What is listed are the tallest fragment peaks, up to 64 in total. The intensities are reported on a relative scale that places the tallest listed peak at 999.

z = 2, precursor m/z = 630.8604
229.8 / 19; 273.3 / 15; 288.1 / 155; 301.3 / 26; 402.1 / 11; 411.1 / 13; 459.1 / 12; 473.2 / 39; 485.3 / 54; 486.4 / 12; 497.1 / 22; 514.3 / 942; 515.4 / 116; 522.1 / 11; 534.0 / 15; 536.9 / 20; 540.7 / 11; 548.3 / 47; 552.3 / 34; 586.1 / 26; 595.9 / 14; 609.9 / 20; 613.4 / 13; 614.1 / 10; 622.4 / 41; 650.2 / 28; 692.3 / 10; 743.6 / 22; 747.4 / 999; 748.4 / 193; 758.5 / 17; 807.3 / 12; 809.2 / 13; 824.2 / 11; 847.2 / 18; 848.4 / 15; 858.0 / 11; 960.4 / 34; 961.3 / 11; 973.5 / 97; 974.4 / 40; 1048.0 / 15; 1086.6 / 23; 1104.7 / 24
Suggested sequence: [+229.1629]-ALAFDPELR, 99%
Modified residues: a TMT 6/10/11-plex tag on the N-terminus
Formula: C55[13C]4H94N13[15N]O16
Precursor error: -1.1 ppm
Matched intensity: 83%
Backbone bonds with an ion: 5 of 8
Source protein: Lethal(2) giant larvae protein homolog 1 (LLGL1, Q15334)
Location: 39-47
Taxon: Homo sapiens
Termini: one end was not made by the enzyme
Stretches of unproven order: L2-A3, F4-D5, P6-E7
Marked peaks: y2 = 288.1, b1 = 301.3, b3 = 485.3, b3 isotope = 486.4, y4-NH3 = 497.1, y4 = 514.3, y4 isotope = 515.4, b5 = 747.4, b5 isotope = 748.4, y8 = 960.4, y8 isotope = 961.3, b7 = 973.5, b7 isotope = 974.4, b8 = 1086.6

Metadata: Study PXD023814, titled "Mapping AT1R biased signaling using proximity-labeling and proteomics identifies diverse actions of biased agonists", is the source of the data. The material is from Homo sapiens. Recorded for this sample: material: cells (streptavidin-enriched proximity-labeled proteins); genotype: doxycycline-inducible AT1R-APEX overexpression; extract: biotin-streptavidin enrichment; method: TMT multiplexed labeling, Orbitrap. The peptides come from proteins digested with trypsin. Fragment ions were generated by CID. The fragment scans are low resolution (about ±0.5 m/z).